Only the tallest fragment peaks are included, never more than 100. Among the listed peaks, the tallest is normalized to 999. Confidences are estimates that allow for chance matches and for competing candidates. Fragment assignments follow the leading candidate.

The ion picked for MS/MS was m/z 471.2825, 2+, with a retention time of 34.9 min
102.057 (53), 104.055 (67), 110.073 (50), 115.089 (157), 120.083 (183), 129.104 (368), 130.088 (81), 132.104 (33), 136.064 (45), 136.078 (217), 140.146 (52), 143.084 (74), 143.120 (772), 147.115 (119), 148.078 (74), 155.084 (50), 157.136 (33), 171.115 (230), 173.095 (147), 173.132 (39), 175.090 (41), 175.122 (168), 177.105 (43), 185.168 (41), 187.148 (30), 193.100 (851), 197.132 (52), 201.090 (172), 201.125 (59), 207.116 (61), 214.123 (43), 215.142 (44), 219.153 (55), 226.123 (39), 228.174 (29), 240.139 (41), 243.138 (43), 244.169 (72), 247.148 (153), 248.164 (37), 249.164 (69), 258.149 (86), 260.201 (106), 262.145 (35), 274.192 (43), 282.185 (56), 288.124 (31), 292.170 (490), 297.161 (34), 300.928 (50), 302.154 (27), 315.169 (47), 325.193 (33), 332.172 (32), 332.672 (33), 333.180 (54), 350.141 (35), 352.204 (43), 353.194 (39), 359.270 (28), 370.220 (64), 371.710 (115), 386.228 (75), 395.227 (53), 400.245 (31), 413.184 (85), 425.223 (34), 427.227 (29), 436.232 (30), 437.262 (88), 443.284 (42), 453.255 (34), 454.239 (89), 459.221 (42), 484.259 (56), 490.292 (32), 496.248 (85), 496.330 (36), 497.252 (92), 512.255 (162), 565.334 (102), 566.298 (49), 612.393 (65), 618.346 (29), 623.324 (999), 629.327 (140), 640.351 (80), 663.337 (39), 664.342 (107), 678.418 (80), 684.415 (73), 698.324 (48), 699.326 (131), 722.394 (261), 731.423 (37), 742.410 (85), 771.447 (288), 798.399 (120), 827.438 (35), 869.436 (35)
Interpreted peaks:
| m/z | ion |
|---|---|
| 132.104 | y1 |
| 260.201 | y2 |
| 359.270 | y3 |
| 496.330 | y4 |
| 684.415 | y6 |
| 771.447 | y7 |
| 386.228 | y7++ |
| 171.115 | b2 |
| 258.149 | b3 |
| 240.139 | b3-H2O |
| 143.120 | a2 |
| 110.073 | imm H |
Possible sequences:
- GLSSTHVKL, almost certain
Modified residues: none
Precursor mass error: +17.3 ppm
Explained intensity: 18%
Bonds covered: 6 of 8
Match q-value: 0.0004
Order taken from the database: G1-L2, S4-T5

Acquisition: The sample: material: bacterial cells; medium: meat simulation medium; time: exponential growth phase. Cleaved with trypsin. The instrument was Q Exactive HF-X, and the fragmentation method was HCD.